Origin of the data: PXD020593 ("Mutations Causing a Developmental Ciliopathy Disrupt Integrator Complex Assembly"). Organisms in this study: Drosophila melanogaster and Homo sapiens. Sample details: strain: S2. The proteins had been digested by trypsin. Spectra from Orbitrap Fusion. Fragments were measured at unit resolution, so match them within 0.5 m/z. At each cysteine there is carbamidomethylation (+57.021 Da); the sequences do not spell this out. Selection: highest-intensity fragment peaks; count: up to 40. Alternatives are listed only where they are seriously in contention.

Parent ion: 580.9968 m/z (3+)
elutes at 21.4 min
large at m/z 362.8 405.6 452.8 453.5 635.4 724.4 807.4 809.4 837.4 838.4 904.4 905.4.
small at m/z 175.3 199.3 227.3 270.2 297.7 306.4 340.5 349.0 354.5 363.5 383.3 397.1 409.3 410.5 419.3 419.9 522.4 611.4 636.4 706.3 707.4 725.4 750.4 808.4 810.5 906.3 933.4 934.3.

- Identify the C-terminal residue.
  R (arginine).

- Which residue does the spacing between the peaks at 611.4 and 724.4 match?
  The gap equals 113.0 and corresponds to leucine or isoleucine (L/I), which has a residue mass of 113.1.

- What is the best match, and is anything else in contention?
  1. KNRPDLIPGDLIYAR (0.99)

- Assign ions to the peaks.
  904.4 (y8) | 452.8 (y8++) | 905.4 (y8 M+1) | 837.4 (b7) | 807.4 (y7 or y14++) | 724.4 (b6) | 838.4 (b7 M+1) | 362.8 (b6++) | 635.4 (y5) | 419.3 (b7++) | 522.4 (y4) | 409.3 (y3) | 306.4 (b5++ or b8-H2O+++) | 725.4 (b6 M+1) | 611.4 (b5) | 750.4 (y6) | 934.3 (b8) | 636.4 (y5 M+1) | 706.3 (b6-H2O) | 175.3 (y1)

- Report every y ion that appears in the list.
  y1, y3, y4, y5, y6 and y8.

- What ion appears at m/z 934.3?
  The peak at m/z 934.3 is assigned to b8, which represents the first 8 residues (KNRPDLIP), charge 1+.

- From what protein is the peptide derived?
  Exosome complex component RRP40 (Rrp40, Q8IPX7, Drosophila melanogaster), residues 107 to 121.